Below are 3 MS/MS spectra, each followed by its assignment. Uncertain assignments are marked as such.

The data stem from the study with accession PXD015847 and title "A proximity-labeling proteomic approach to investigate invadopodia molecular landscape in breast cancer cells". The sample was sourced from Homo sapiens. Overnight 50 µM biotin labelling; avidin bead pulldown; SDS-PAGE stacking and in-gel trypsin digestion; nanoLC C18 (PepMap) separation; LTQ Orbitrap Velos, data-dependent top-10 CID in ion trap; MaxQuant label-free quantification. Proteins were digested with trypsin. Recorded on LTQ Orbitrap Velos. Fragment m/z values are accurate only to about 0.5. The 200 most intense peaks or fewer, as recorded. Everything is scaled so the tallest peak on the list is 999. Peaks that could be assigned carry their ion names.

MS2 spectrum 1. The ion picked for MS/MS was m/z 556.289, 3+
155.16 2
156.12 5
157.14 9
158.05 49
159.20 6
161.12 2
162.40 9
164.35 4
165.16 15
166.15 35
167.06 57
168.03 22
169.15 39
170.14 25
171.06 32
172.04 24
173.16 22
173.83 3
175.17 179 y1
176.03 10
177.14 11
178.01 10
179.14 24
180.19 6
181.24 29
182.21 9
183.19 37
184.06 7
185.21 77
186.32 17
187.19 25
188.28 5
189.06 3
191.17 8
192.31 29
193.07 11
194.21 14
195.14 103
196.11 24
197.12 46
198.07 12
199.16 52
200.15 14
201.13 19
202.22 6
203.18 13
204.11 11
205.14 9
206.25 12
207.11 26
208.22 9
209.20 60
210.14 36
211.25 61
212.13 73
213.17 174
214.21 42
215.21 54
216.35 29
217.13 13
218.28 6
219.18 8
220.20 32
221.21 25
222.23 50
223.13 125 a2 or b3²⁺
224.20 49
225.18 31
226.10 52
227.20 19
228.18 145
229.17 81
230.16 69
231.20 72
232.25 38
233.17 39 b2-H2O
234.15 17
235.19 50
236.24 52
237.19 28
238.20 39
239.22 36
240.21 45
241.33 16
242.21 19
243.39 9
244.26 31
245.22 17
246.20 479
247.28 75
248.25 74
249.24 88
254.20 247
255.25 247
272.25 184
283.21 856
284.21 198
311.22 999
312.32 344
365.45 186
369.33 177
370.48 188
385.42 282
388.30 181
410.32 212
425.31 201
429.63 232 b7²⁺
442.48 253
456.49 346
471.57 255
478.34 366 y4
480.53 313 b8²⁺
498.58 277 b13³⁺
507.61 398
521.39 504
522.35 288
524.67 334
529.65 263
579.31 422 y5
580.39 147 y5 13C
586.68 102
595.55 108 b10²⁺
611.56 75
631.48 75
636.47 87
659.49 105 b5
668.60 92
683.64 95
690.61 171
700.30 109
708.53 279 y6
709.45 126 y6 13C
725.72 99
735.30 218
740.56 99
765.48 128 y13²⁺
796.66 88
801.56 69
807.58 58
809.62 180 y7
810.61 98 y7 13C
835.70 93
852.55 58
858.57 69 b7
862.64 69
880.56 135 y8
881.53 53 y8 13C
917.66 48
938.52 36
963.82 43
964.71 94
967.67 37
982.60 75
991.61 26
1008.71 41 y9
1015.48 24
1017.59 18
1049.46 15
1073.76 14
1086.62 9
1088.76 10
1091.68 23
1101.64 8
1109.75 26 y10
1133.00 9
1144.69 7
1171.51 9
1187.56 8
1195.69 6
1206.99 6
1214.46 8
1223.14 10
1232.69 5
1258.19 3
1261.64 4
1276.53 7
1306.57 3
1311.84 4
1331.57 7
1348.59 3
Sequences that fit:
1. HIH[+57.0215]ITQATETTTTR	0.35
2. [+57.0215]-HIHITQATETTTTR	0.25
3. H[+57.0215]IHITQATETTTTR	0.10
4. another sequence or form	0.30
The peaks do not settle the modification site.

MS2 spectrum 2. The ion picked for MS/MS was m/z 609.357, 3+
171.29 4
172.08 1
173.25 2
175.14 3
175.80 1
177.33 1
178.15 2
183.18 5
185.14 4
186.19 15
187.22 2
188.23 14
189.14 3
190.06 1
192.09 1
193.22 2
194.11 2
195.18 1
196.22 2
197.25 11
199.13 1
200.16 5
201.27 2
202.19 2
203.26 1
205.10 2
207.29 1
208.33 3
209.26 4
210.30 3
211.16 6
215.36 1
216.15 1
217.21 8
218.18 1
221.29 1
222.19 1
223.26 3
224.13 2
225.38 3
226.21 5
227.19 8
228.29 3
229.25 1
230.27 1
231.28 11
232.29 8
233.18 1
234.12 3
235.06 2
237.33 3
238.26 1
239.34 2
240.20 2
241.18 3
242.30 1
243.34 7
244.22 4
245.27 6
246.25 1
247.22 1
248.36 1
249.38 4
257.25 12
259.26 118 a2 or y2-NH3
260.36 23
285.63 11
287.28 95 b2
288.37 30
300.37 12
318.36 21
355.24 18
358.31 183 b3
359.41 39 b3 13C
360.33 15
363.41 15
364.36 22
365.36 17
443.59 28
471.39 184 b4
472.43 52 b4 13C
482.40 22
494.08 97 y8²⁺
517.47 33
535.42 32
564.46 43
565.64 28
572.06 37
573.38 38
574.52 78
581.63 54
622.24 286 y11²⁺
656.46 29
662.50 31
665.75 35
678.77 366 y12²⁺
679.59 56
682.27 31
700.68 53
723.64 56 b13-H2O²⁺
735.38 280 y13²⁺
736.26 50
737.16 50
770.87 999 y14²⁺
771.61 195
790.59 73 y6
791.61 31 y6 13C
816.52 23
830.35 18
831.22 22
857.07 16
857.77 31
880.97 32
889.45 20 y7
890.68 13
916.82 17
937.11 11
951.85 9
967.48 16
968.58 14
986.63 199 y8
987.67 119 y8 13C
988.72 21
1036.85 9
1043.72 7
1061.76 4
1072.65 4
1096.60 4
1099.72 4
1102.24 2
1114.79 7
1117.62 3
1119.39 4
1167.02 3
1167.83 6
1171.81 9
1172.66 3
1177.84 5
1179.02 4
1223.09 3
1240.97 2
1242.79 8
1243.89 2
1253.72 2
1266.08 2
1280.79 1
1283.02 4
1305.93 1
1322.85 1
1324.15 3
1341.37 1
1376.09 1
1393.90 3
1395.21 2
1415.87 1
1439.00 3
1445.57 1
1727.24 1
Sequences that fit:
1. [+26.0157]-IFALLAGKPVWQLSEK	0.80
2. another sequence or form	0.20

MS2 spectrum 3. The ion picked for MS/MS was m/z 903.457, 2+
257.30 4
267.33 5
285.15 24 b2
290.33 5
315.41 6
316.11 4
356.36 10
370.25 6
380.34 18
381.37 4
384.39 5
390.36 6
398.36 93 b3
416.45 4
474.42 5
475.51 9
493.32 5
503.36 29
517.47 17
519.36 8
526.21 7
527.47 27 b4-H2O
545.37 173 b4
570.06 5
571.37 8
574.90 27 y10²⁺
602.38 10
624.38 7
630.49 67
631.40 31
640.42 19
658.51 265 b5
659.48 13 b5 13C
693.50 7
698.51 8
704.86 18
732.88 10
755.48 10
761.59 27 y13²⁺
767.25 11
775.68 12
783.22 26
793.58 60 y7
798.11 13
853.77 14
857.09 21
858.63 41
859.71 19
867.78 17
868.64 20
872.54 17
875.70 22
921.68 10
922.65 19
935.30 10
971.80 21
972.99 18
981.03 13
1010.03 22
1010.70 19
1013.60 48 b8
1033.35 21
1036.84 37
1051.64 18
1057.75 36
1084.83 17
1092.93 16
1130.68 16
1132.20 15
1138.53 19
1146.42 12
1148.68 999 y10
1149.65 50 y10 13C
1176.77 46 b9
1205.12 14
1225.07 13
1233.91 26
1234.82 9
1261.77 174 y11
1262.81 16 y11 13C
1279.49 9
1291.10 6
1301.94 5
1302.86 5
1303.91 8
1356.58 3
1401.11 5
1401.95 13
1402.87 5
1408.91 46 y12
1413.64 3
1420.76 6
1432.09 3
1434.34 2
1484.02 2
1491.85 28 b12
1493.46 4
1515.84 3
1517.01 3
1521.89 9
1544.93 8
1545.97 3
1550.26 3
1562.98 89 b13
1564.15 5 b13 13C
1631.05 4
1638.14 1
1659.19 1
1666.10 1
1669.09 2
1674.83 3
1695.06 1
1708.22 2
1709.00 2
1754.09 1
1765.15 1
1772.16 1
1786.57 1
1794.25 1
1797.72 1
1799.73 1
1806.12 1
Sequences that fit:
1. [+42.0106]-LELFLPEEYPM[+15.9949]AAPK	0.85
2. another sequence or form	0.15